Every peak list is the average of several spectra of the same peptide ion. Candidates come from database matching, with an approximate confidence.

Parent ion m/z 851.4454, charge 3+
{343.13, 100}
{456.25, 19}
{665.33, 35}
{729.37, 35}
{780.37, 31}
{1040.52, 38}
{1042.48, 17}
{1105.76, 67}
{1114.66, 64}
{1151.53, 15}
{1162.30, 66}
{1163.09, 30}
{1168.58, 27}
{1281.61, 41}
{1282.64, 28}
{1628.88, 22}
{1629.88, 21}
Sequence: TQLLM(ox)SYAPHIIQFLDALYNGK
How sure: probable
Molecular formula: C118H182N28O33S
Monoisotopic mass: 2551.3145 Da
Order not fixed by the main ion series: T1-Q2, M5-A8, P9-I11, F14-L15, A17-K22
Fragment ions: 665.33 [y6], 780.37 [y7 +D], 1040.52 [y9 +FL], 1168.58 [y10 +Q], 1281.61 [y11 +I], 1628.88 [y14 +PHI], 1105.76 [y19++], 1162.30 [y20++ +L], 343.13 [b3 +TQL], 456.25 [b4 +L], 1151.53 [y10-NH3], 1282.64 [y11 13C], 1629.88 [y14 13C]

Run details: Species: Zea mays. Precursors were fragmented using HCD. MS2 resolution: low (0.5 m/z tolerance).